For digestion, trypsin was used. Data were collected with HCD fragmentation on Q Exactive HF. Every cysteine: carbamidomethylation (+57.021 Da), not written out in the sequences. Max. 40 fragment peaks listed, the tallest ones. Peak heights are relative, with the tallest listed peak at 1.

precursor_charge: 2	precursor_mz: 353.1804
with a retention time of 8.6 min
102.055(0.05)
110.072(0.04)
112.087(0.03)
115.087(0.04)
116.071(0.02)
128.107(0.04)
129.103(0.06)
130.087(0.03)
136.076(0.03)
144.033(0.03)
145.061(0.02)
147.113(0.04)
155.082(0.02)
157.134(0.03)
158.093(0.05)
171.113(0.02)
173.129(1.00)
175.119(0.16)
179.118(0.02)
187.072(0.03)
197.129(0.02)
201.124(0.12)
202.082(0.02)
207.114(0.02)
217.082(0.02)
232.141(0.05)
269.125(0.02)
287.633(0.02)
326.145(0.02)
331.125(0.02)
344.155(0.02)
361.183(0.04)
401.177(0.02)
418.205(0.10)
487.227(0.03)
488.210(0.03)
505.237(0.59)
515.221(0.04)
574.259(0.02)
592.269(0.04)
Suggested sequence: SLSGGER (fairly high)
Formula: C27H48N10O12
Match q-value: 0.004
Cleavage: one end was not made by the enzyme
Ions assigned: a2 = 173.13 | y5 = 505.24 | y1 = 175.12 | b2 = 201.12 | y4 = 418.21 | Imm-E = 102.06 | y1-NH3 = 158.09 | y3 = 361.18 | internal GE = 187.07 | y5-NH3 = 488.21 | Imm-R-NH3 = 112.09 | y5-H2O = 487.23 | y3-NH3 = 344.16 | internal SGG = 202.08 | internal SGGE = 331.13 | internal SG = 145.06 | y4-NH3 = 401.18